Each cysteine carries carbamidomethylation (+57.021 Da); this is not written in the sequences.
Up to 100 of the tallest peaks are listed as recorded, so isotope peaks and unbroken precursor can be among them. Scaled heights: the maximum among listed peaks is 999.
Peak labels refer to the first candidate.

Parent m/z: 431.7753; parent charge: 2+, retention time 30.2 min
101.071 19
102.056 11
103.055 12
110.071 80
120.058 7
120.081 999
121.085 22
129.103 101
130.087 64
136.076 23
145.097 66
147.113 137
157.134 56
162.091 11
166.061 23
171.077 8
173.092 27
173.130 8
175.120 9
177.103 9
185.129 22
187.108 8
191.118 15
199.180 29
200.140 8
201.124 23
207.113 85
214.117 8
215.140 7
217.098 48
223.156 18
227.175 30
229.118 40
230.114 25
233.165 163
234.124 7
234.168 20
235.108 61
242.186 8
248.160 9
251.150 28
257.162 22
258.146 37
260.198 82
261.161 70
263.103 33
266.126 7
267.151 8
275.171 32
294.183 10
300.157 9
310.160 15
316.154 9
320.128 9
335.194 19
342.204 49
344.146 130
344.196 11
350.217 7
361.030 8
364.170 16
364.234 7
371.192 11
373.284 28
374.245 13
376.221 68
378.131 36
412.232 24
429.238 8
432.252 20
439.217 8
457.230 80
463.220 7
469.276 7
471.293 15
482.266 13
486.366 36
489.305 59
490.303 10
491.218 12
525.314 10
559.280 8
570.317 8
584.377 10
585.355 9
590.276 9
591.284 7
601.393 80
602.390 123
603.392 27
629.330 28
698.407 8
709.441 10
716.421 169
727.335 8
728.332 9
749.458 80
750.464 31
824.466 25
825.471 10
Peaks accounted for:
y1 +K 147.113
y2 +Q 275.171
y3 +T 376.221
y4 +L 489.305
y5 +L 602.390
y6 +F 749.458
b2 +IF 261.161
b3 +L 374.245
y1-H2O 129.103
y1-NH3 130.087
y2-H2O 257.162
y2-NH3 258.146
y4-H2O 471.293
y5-H2O 584.377
a2 233.165
internal-LL-CO 199.180
internal-LT 215.140
internal-LL 227.175
internal-TQ 230.114
Q immonium 101.071
F immonium 120.081
F immonium isotope 121.085
a2 isotope 234.168
y5 isotope 603.392
y6 isotope 750.464
Best candidate: IFLLTQK (0.99)
Calculated monoisotopic mass: 861.5324 Da
Matched intensity: 54%
Likely also present: FDDLLIK [z=2] - y2 260.198, b2 263.103, y3 373.284, b3 378.131, y4 486.366, b4 491.218, y5 601.393, y6 716.421

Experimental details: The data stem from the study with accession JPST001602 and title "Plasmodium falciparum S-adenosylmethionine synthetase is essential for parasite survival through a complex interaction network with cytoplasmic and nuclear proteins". The peptides come from proteins digested with trypsin. Fragmentation by HCD.